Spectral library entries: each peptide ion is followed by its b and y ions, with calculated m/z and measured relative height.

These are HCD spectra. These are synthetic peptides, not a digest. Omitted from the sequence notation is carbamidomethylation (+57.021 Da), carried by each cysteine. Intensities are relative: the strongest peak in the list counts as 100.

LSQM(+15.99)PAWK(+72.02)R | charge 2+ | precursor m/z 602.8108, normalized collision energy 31
175.1190	15 = y(1)+,
201.1234	6 = b(2)+,
329.1819	17 = b(3)+,
365.2057	19 = y(5)++,
375.2350	8 = y(2)+,
438.7234	9 = y(6)++,
476.2173	14 = b(4)+,
502.7527	3 = y(7)++,
546.2687	2 = y(8)++,
561.3143	16 = y(3)+,
632.3514	4 = y(4)+,
644.3073	1 = b(6)+,
729.4042	100 = y(5)+,
830.3865	1 = b(7)+,
876.4396	17 = y(6)+,
1004.4982	5 = y(7)+,
1091.5303	3 = y(8)+

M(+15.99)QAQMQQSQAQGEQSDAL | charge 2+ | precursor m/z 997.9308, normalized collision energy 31
132.1019	52 = y(1)+,
203.1390	72 = y(2)+,
276.1013	38 = b(2)+,
318.1660	28 = y(3)+,
347.1384	52 = b(3)+,
405.1980	34 = y(4)+,
475.1969	73 = b(4)+,
533.2566	99 = y(5)+,
606.2374	89 = b(5)+,
734.2960	91 = b(6)+,
847.3792	78 = y(8)+,
862.3546	100 = b(7)+,
918.4163	36 = y(9)+,
949.3866	81 = b(8)+,
1046.4749	8 = y(10)+,
1077.4452	97 = b(9)+,
1148.4823	90 = b(10)+,
1261.5656	1 = y(12)+,
1276.5409	26 = b(11)+,
1333.5624	7 = b(12)+,
1462.6050	20 = b(13)+,
1520.6646	3 = y(14)+

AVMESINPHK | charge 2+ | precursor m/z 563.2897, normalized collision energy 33
147.1128	8 = y(1)+,
171.1128	50 = b(2)+,
284.1717	21 = y(2)+,
302.1533	8 = b(3)+,
348.1954	4 = y(6)++,
381.2245	66 = y(3)+,
412.7167	2 = y(7)++,
431.1959	2 = b(4)+,
478.2369	28 = y(8)++,
490.2369	1 = b(9)++,
495.2674	16 = y(4)+,
518.2279	1 = b(5)+,
527.7711	3 = y(9)++,
608.3515	14 = y(5)+,
695.3835	75 = y(6)+,
824.4261	66 = y(7)+,
955.4666	100 = y(8)+,
1054.5350	2 = y(9)+

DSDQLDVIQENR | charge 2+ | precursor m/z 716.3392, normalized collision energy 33
175.1190	23 = y(1)+,
203.0663	17 = b(2)+,
289.1619	21 = y(2)+,
318.0932	13 = b(3)+,
418.2045	19 = y(3)+,
446.1518	21 = b(4)+,
546.2631	43 = y(4)+,
559.2358	9 = b(5)+,
659.3471	66 = y(5)+,
674.2628	5 = b(6)+,
758.4155	40 = y(6)+,
773.3312	4 = b(7)+,
873.4424	100 = y(7)+,
986.5266	55 = y(8)+,
1114.5851	9 = y(9)+,
1229.6121	4 = y(10)+

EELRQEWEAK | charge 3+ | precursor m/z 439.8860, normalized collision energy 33
147.1128	71 = y(1)+,
218.1499	100 = y(2)+,
259.0925	4 = b(2)+,
347.1925	16 = y(3)+,
473.7407	24 = y(7)++,
530.2827	23 = y(8)++,
533.2719	40 = y(4)+,
594.8040	4 = y(9)++,
656.3362	4 = b(5)+,
662.3144	6 = y(5)+,
785.3788	2 = b(6)+,
790.3730	3 = y(6)+,
971.4581	8 = b(7)+

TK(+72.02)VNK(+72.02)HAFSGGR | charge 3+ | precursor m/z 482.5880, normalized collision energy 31
175.1190	11 = y(1)+,
188.6006	1 = y(4)++,
201.1234	7 = b(3)++,
232.1404	5 = y(2)+,
258.1448	5 = b(4)++,
289.1619	10 = y(3)+,
302.1711	44 = b(2)+,
366.1828	26 = y(7)++,
376.1939	30 = y(4)+,
401.2395	8 = b(3)+,
426.7323	8 = b(6)++,
466.2408	27 = y(8)++,
523.2623	85 = y(5)+,
535.7851	1 = b(8)++,
572.7965	100 = y(10)++,
594.2994	63 = y(6)+,
636.3226	2 = b(11)++,
672.8546	27 = y(11)++,
715.3985	3 = b(5)+,
731.3583	42 = y(7)+,
852.4574	1 = b(6)+,
923.4945	1 = b(7)+,
931.4744	10 = y(8)+,
1045.5173	3 = y(9)+,
1070.5629	1 = b(8)+,
1144.5858	1 = y(10)+,
1157.5950	1 = b(9)+

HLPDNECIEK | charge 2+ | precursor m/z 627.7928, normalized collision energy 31
147.1128	12 = y(1)+,
251.1503	100 = b(2)+,
276.1554	4 = y(2)+,
289.1401	1 = b(5)++,
353.6614	2 = b(6)++,
389.2395	2 = y(3)+,
463.2299	1 = b(4)+,
502.7213	7 = y(8)++,
549.2701	11 = y(4)+,
577.2729	1 = b(5)+,
678.3127	1 = y(5)+,
706.3155	2 = b(6)+,
792.3557	7 = y(6)+,
866.3461	3 = b(7)+,
907.3826	3 = y(7)+,
979.4302	1 = b(8)+,
1004.4354	81 = y(8)+,
1108.4728	1 = b(9)+,
1117.5194	6 = y(9)+

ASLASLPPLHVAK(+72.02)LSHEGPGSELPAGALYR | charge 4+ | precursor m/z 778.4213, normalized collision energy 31
159.0764	27 = b(2)+,
175.1190	21 = y(1)+,
272.1605	54 = b(3)+,
338.1823	3 = y(2)+,
343.1976	9 = b(4)+,
374.2110	66 = y(7)++,
430.2296	9 = b(5)+,
430.7531	3 = y(8)++,
451.2664	1 = y(3)+,
522.3035	3 = y(4)+,
543.3137	3 = b(6)+,
567.3011	2 = y(11)++,
579.3250	22 = y(5)+,
644.3383	1 = y(13)++,
650.3621	25 = y(6)+,
679.3956	1 = b(13)++,
747.4148	100 = y(7)+,
777.3890	13 = y(15)++,
824.4396	3 = y(23)+++,
856.7905	76 = y(24)+++,
860.4988	9 = y(8)+,
877.4470	4 = y(17)++,
894.4852	5 = y(25)+++,
923.4958	10 = y(26)+++,
941.0151	1 = b(18)++,
947.1749	4 = y(27)+++,
977.5051	1 = y(18)++,
987.5622	5 = b(10)+,
989.5414	2 = y(9)+,
1013.0236	3 = y(19)++,
1062.5579	4 = y(20)++,
1076.5735	1 = y(10)+,
1086.6306	2 = b(11)+,
1126.0895	17 = b(22)++,
1131.0873	2 = y(21)++,
1157.6677	6 = b(12)+,
1182.6316	10 = b(23)++,
1230.6477	7 = y(12)+,
1236.1558	6 = y(23)++,
1284.6821	5 = y(24)++,
1287.6692	10 = y(13)+,
1416.7118	1 = y(14)+,
1553.7706	1 = y(15)+,
1824.0015	1 = b(17)+

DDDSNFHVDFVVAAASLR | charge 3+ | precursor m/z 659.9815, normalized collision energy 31
175.1190	31 = y(1)+,
231.0612	13 = b(2)+,
288.2030	1 = y(2)+,
344.2110	2 = y(7)++,
346.0881	7 = b(3)+,
375.2350	13 = y(3)+,
446.2722	39 = y(4)+,
517.3093	57 = y(5)+,
574.3271	1 = y(11)++,
588.3464	100 = y(6)+,
596.7307	1 = b(10)++,
642.8566	3 = y(12)++,
687.4148	41 = y(7)+,
731.3177	2 = b(13)++,
766.8362	3 = b(14)++,
786.4832	3 = y(8)+,
816.9283	3 = y(15)++,
831.2904	8 = b(7)+,
874.4418	1 = y(16)++,
930.3588	11 = b(8)+,
933.5516	1 = y(9)+,
1045.3857	14 = b(9)+,
1147.6470	1 = y(11)+,
1192.4541	35 = b(10)+,
1284.7059	1 = y(12)+,
1291.5226	25 = b(11)+,
1390.5909	2 = b(12)+

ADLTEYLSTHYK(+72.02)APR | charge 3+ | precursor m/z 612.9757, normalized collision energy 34
175.1190	16 = y(1)+,
187.0713	39 = b(2)+,
272.1717	22 = y(2)+,
300.1554	14 = b(3)+,
343.2088	26 = y(3)+,
353.6978	2 = y(5)++,
401.2031	8 = b(4)+,
422.2272	33 = y(6)++,
472.7511	17 = y(7)++,
516.2671	47 = y(8)++,
530.2457	2 = b(5)+,
543.3250	39 = y(4)+,
572.8091	39 = y(9)++,
654.3408	61 = y(10)++,
706.3882	71 = y(5)+,
718.8621	34 = y(11)++,
769.3859	45 = y(12)++,
825.9279	10 = y(13)++,
843.4471	52 = y(6)+,
883.4414	2 = y(14)++,
944.4948	39 = y(7)+,
1031.5269	100 = y(8)+,
1144.6110	29 = y(9)+,
1307.6743	15 = y(10)+,
1436.7168	4 = y(11)+